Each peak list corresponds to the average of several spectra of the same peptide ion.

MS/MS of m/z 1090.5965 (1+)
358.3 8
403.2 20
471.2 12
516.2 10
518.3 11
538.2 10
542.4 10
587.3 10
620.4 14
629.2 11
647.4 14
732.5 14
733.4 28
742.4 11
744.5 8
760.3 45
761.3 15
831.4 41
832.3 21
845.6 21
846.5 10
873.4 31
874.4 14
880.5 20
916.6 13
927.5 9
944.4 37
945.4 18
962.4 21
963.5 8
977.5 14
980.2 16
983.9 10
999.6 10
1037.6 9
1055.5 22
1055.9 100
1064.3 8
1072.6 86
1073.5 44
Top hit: LPFIC(+57.02)ELAK (prob. 99%)
Calculated mass: 1089.5893 Da
From protein: Fumarate reductase flavoprotein subunit (frdA, P00363)
Taxon: Escherichia coli
Peak identities:
1072.6  precursor-H2O
760.3  b6
944.4  b8
873.4  b7
733.4  y6
880.5  y7
945.4  b8 13C
761.3  b6 13C
977.5  y8
620.4  y5
874.4  b7 13C
471.2  b4
742.4  b6-H2O
358.3  b3

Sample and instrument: Taxon: Escherichia coli. Note that fragmentation was by CID. Fragment m/z values are accurate only to about 0.5.